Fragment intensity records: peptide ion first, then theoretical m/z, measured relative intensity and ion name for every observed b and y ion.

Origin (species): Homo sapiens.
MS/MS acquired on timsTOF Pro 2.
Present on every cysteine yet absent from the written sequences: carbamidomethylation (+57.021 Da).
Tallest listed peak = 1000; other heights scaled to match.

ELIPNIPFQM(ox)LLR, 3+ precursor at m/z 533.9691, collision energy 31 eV
243.134 = 386 (b2)
356.218 = 324 (b3)
401.287 = 317 (y3)
460.755 = 1000 (y7++)
548.323 = 427 (y4)
567.314 = 907 (b5)
676.381 = 372 (y5)
679.387 = 645 (y11++)
680.398 = 379 (b6)
777.451 = 186 (b7)
823.449 = 452 (y6)
920.502 = 627 (y7)

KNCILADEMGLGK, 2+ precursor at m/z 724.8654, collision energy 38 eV
374.240 = 487 (y4)
505.280 = 34 (y5)
516.260 = 564 (b4)
634.323 = 328 (y6)
749.350 = 176 (y7)
820.387 = 1000 (y8)
933.471 = 919 (y9)
1046.555 = 118 (y10)
1302.618 = 247 (b12)

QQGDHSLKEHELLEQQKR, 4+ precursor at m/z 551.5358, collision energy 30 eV
314.146 = 267 (b3)
401.233 = 599 (y6++)
431.272 = 549 (y3)
559.331 = 97 (y4)
590.825 = 1000 (y9++)
655.347 = 523 (y10++)
688.374 = 513 (y5)
719.394 = 697 (y11++)
758.381 = 383 (b13++)
766.348 = 354 (b7)
801.458 = 444 (y6)
914.542 = 235 (y7)

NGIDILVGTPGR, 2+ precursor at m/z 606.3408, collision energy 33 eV
285.156 = 722 (b3)
329.193 = 428 (y3)
400.183 = 409 (b4)
430.241 = 264 (y4)
487.262 = 697 (y5)
513.267 = 683 (b5)
586.331 = 1000 (y6)
626.351 = 67 (b6)
699.415 = 945 (y7)
725.419 = 166 (b7)
812.499 = 184 (y8)
883.488 = 129 (b9)
927.526 = 382 (y9)
1040.610 = 191 (y10)
1097.631 = 241 (y11)

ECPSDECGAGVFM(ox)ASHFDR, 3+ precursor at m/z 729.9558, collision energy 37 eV
290.081 = 270 (b2)
290.146 = 422 (y2)
387.133 = 299 (b3)
437.214 = 291 (y3)
513.727 = 313 (y8++)
563.261 = 435 (y9++)
574.273 = 141 (y4)
589.192 = 257 (b5)
591.772 = 204 (y10++)
627.290 = 337 (y11++)
655.801 = 325 (y12++)
661.305 = 274 (y5)
718.235 = 151 (b6)
732.342 = 337 (y6)
735.816 = 306 (y13++)
800.338 = 328 (y14++)
857.851 = 379 (y15++)
879.378 = 219 (y7)
901.367 = 551 (y16++)
949.861 = 670 (b17++)
949.893 = 1000 (y17++)
1026.446 = 386 (y8)
1063.346 = 163 (b10)
1182.536 = 126 (y10)

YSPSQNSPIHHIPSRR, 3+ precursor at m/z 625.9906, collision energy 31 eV
251.103 = 384 (b2)
314.698 = 500 (y5++)
515.305 = 248 (y4)
600.341 = 598 (y10++)
628.389 = 222 (y5)
657.363 = 609 (y11++)
721.392 = 786 (y12++)
764.908 = 707 (y13++)
813.435 = 1000 (y14++)
856.951 = 842 (y15++)

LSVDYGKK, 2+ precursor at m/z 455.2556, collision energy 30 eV
332.229 = 502 (y3)
495.293 = 1000 (y4)
610.320 = 87 (y5)
709.388 = 809 (y6)
796.420 = 863 (y7)

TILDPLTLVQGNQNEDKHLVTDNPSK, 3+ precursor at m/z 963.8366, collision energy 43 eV
443.250 = 498 (b4)
445.241 = 396 (y4)
505.767 = 695 (y9++)
540.303 = 867 (b5)
560.267 = 460 (y5)
627.328 = 281 (y11++)
653.387 = 421 (b6)
661.315 = 1000 (y6)
691.849 = 800 (y12++)
754.435 = 663 (b7)
760.384 = 246 (y7)
867.519 = 277 (b8)
873.468 = 207 (y8)
898.432 = 541 (y16++)
962.461 = 509 (y17++)
966.587 = 383 (b9)
1010.527 = 516 (y9)
1011.996 = 337 (y18++)
1068.538 = 400 (y19++)
1119.062 = 593 (y20++)
1138.621 = 263 (y10)
1224.130 = 284 (y22++)
1253.648 = 74 (y11)
1281.643 = 607 (y23++)
1338.185 = 698 (y24++)

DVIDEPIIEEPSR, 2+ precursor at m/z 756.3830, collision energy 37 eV
215.103 = 343 (b2)
328.187 = 463 (b3)
359.204 = 534 (y3)
443.214 = 469 (b4)
488.246 = 550 (y4)
572.256 = 152 (b5)
617.289 = 744 (y5)
669.309 = 375 (b6)
730.373 = 366 (y6)
782.393 = 447 (b7)
843.457 = 453 (y7)
895.477 = 375 (b8)
940.510 = 1000 (y8)
1024.520 = 317 (b9)
1069.552 = 650 (y9)
1184.579 = 320 (y10)
1297.663 = 388 (y11)

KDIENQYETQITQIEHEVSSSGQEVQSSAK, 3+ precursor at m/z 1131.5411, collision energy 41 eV
357.213 = 662 (b3)
520.273 = 1000 (y5)
619.341 = 631 (y6)
876.442 = 865 (y8)
965.461 = 947 (y18++)
1020.463 = 872 (b8)
1136.556 = 677 (y21++)

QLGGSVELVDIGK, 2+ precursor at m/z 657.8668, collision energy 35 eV
317.218 = 488 (y3)
432.245 = 172 (y4)
443.225 = 451 (b5)
531.314 = 270 (y5)
644.398 = 688 (y6)
671.336 = 1000 (b7)
773.440 = 535 (y7)
872.509 = 391 (y8)
959.541 = 572 (y9)
1016.562 = 381 (y10)
1073.584 = 442 (y11)

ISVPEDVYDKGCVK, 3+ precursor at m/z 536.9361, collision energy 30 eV
406.212 = 277 (y3)
463.233 = 434 (y4)
484.747 = 494 (y8++)
542.261 = 243 (y9++)
591.328 = 494 (y5)
606.782 = 306 (y10++)
655.308 = 1000 (y11++)
704.842 = 639 (y12++)
706.355 = 428 (y6)
748.359 = 277 (y13++)
869.419 = 642 (y7)
968.487 = 191 (y8)
1083.514 = 251 (y9)
1212.557 = 355 (y10)

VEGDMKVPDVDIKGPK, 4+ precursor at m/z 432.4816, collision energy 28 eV
244.166 = 497 (y2)
329.200 = 599 (y6++)
401.167 = 743 (b4)
429.282 = 910 (y4)
484.774 = 485 (y9++)
532.207 = 743 (b5)
542.366 = 287 (y5)
657.393 = 1000 (y6)
660.302 = 461 (b6)
756.461 = 952 (y7)
871.488 = 539 (y8)
968.541 = 646 (y9)